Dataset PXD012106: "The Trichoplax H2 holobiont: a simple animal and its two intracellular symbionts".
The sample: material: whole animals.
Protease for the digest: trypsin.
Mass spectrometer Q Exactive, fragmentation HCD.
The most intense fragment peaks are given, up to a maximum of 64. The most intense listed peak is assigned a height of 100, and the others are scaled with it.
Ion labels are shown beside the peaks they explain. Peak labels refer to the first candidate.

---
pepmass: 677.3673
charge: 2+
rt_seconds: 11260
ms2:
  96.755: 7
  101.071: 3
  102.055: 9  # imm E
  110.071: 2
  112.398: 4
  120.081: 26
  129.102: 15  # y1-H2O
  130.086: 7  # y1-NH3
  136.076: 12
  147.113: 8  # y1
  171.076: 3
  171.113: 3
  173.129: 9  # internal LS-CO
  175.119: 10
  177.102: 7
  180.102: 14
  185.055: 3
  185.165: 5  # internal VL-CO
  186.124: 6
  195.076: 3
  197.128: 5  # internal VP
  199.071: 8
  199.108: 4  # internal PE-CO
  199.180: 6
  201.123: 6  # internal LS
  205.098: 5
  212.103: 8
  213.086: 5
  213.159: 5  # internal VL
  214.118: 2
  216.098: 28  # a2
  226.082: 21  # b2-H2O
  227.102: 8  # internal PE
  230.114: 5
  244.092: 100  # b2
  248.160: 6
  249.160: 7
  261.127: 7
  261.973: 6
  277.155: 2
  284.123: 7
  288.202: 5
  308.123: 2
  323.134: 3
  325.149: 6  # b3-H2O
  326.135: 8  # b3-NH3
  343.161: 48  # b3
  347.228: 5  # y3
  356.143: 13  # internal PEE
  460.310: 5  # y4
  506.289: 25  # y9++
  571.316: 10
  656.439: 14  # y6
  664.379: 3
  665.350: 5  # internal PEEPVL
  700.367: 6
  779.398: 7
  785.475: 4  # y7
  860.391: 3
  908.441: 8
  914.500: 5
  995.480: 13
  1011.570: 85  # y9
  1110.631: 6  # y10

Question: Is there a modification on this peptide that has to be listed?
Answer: No, none.

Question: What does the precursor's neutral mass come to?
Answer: Subtract 1.00728 from the m/z and multiply the result by 2: 1352.720 Da.

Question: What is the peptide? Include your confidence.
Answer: NEVPEEPVLSLK
ID confidence: 99%

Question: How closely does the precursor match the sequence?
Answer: That is an error of +1.0 ppm, since the calculated m/z is 677.3666.